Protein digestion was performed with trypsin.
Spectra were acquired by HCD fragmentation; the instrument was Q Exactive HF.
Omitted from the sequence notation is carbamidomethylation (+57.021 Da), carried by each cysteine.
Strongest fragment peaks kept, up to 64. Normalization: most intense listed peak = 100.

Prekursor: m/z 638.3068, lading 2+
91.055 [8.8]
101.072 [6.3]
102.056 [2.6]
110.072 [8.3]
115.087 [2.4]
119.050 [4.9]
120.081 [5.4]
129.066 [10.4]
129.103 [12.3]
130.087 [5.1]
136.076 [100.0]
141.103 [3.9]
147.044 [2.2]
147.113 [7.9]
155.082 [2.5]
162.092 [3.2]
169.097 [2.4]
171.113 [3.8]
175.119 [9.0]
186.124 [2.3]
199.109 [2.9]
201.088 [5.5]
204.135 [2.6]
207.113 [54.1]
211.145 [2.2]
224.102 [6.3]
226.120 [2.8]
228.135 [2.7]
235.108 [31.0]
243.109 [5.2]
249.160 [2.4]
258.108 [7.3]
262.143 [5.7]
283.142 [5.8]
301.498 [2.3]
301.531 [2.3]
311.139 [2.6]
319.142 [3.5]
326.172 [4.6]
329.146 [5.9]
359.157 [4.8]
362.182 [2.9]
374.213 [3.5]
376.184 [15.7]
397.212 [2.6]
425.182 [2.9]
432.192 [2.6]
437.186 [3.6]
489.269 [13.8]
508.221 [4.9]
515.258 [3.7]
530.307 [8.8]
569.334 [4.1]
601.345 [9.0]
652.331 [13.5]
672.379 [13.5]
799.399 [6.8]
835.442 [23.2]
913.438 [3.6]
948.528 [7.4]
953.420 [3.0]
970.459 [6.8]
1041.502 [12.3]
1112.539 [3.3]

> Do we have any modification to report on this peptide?
None to report.

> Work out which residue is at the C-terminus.
It is lysine (K).

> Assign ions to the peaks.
[(147.113, "y1 +K"), (262.143, "y2 +D"), (376.184, "y3 +N"), (489.269, "y4 +I"), (652.331, "y5 +Y"), (799.399, "y6 +F"), (913.438, "y7 +N"), (970.459, "y8 +G"), (1041.502, "y9 +A"), (1112.539, "y10 +A"), (235.108, "b2 +YA"), (129.103, "y1-H2O"), (130.087, "y1-NH3"), (359.157, "y3-NH3"), (207.113, "a2"), (101.072, "AG-CO internal"), (129.066, "AG internal"), (228.135, "IN internal"), (243.109, "AGN internal"), (283.142, "FY-CO internal"), (311.139, "FY internal"), (319.142, "GNF internal"), (425.182, "NFY internal"), (120.081, "imm F"), (136.076, "imm Y")]

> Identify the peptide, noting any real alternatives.
1. YAAGNFYINDK, probability 99%

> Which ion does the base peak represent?
At m/z 136.076 the ion is imm Y, which denotes the immonium ion of tyrosine.

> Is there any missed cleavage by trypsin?
Zero.

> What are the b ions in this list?
b2.